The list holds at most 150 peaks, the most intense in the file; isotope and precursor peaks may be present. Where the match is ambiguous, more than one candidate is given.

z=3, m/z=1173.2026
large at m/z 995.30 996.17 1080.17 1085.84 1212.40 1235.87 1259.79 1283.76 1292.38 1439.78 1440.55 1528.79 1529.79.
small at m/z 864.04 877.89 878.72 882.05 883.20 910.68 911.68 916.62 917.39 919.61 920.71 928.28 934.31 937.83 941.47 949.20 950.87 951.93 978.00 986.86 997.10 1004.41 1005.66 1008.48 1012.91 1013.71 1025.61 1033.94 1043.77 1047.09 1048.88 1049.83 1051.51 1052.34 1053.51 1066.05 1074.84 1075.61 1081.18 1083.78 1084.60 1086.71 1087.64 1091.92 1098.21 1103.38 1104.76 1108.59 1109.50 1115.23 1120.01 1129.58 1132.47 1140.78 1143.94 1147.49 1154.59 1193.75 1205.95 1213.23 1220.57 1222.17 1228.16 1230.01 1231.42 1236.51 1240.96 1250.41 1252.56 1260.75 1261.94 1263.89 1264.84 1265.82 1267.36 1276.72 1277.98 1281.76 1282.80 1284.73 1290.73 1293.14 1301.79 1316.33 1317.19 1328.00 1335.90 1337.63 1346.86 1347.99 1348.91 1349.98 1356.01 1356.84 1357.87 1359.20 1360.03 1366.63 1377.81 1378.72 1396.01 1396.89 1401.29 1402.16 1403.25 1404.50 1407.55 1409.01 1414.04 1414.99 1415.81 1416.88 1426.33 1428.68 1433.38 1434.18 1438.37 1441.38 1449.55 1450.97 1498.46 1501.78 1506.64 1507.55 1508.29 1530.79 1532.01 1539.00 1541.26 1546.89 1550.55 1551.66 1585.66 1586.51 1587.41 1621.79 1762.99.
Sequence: SSTAASDADGAGSNSAAAGAGDADGASIHYPMPTVPLR picked at isotope +1 - 0.30
Observed mass: 3516.586 Da (M+1 peak)
Ion assignments:
- 1292.38: y27++
- 1550.55: y33++
- 1414.04: y30++
- 934.31: b11+

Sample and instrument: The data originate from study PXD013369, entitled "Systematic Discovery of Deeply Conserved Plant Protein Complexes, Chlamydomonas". Biological source: Chlamydomonas reinhardtii. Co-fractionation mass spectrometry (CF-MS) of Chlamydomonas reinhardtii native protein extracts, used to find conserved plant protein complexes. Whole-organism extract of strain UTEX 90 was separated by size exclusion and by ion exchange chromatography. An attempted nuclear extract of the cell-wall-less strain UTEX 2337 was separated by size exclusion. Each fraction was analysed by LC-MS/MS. The peptides result from digestion with trypsin. MS2 resolution: low (0.5 m/z tolerance).